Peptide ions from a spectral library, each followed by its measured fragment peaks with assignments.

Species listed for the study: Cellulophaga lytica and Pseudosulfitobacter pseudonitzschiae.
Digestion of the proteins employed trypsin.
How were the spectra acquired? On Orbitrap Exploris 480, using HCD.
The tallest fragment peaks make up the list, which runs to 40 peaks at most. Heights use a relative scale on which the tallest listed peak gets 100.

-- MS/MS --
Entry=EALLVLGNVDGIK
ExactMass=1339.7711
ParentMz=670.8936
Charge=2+
| m/z (Th) | Relative intensity | Ion |
| :--- | :--- | :--- |
| 120.081 | 5 |  |
| 129.102 | 8 | y1-18 |
| 136.076 | 4 |  |
| 147.113 | 7 | y1 |
| 155.082 | 3 |  |
| 173.092 | 10 | a2 |
| 183.077 | 7 | b2-18 |
| 185.165 | 7 | internal LV-28 |
| 199.180 | 6 | internal LL-28 |
| 201.087 | 42 | b2 |
| 213.160 | 7 | internal LV |
| 227.176 | 9 | internal LL |
| 268.166 | 5 |  |
| 296.161 | 11 | b3-18 |
| 298.213 | 4 | internal ALL |
| 314.171 | 52 | b3 |
| 317.218 | 15 | y3 |
| 326.245 | 4 | internal LLV |
| 342.203 | 3 |  |
| 381.250 | 8 |  |
| 399.260 | 6 | a4 |
| 409.245 | 14 | b4-18 |
| 413.238 | 10 |  |
| 427.255 | 22 | b4 |
| 432.247 | 11 | y4 |
| 481.312 | 3 |  |
| 498.330 | 5 | a5 |
| 499.247 | 3 |  |
| 508.312 | 4 | b5-18 |
| 520.313 | 3 |  |
| 526.322 | 11 | b5 |
| 531.316 | 4 | y5 |
| 539.244 | 3 |  |
| 556.277 | 4 |  |
| 645.357 | 9 | y6 |
| 702.378 | 74 | y7 |
| 815.462 | 100 | y8 |
| 914.531 | 74 | y9 |
| 1027.615 | 36 | y10 |
| 1140.693 | 7 | y11 |
Est. probability: 99%

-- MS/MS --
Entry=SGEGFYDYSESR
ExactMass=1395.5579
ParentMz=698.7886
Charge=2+
| m/z (Th) | Relative intensity | Ion |
| :--- | :--- | :--- |
| 102.055 | 15 | immonium E |
| 102.157 | 3 |  |
| 117.066 | 5 | a2 |
| 120.081 | 10 | immonium F |
| 136.076 | 10 | immonium Y |
| 145.061 | 17 | b2 |
| 157.133 | 11 |  |
| 177.103 | 4 |  |
| 185.129 | 6 |  |
| 187.071 | 16 | internal GE |
| 216.098 | 14 |  |
| 244.093 | 7 | internal GEG |
| 247.108 | 4 |  |
| 256.093 | 4 | b3-18 |
| 262.151 | 12 | y2 |
| 274.103 | 10 | b3 |
| 283.145 | 3 |  |
| 313.116 | 5 | b4-18 |
| 331.125 | 11 | b4 |
| 376.150 | 12 |  |
| 391.194 | 4 | y3 |
| 432.188 | 9 |  |
| 433.175 | 6 |  |
| 450.200 | 12 |  |
| 460.186 | 9 |  |
| 478.228 | 18 | y4 |
| 623.256 | 3 |  |
| 641.290 | 45 | y5 |
| 689.783 | 4 | p-18^2 |
| 756.317 | 59 | y6 |
| 863.464 | 6 |  |
| 901.364 | 3 | y7-18 |
| 905.456 | 9 |  |
| 919.380 | 100 | y7 |
| 954.987 | 6 |  |
| 964.508 | 7 |  |
| 1051.547 | 10 |  |
| 1066.450 | 25 | y8 |
| 1123.470 | 55 | y9 |
| 1182.592 | 6 |  |
Est. probability: 99%